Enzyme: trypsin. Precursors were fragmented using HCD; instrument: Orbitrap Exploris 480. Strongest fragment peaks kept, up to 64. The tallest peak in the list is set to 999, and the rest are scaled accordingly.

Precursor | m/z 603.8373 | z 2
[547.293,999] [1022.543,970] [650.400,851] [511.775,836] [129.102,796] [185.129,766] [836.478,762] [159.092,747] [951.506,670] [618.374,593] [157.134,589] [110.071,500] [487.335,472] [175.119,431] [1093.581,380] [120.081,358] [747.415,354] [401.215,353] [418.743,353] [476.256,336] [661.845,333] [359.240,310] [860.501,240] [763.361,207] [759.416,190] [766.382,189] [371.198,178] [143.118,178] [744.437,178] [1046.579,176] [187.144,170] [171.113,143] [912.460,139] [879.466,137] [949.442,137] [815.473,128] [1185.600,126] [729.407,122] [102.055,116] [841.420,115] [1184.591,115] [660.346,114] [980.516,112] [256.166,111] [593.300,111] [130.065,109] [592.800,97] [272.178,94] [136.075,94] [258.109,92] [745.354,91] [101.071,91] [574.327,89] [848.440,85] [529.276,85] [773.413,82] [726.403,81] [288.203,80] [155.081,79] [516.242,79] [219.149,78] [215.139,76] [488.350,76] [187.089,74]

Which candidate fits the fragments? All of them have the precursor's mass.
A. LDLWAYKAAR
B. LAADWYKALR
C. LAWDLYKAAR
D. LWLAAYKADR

Result: B, LAADWYKALR.

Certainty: 0.99
Peak labels: y9^2+ 547.29 | y8 1022.54 | y5 650.40 | y8^2+ 511.78 | b2 185.13 | y6 836.48 | imm. W 159.09 | y7 951.51 | a2 157.13 | y4 487.34 | y1 175.12 | y9 1093.58 | y6^2+ 418.74 | y7^2+ 476.26 | y3 359.24 | b3 256.17 | imm. Y 136.08 | internal-AAD 258.11 | y2 288.20
Probable co-eluting peptide: FKDGDTVWIEPFRAK/3 at m/z 603.65, with y5 618.37 | y6 747.42 | b7 763.36 | y7 860.50 | b8 949.44 | y8 1046.58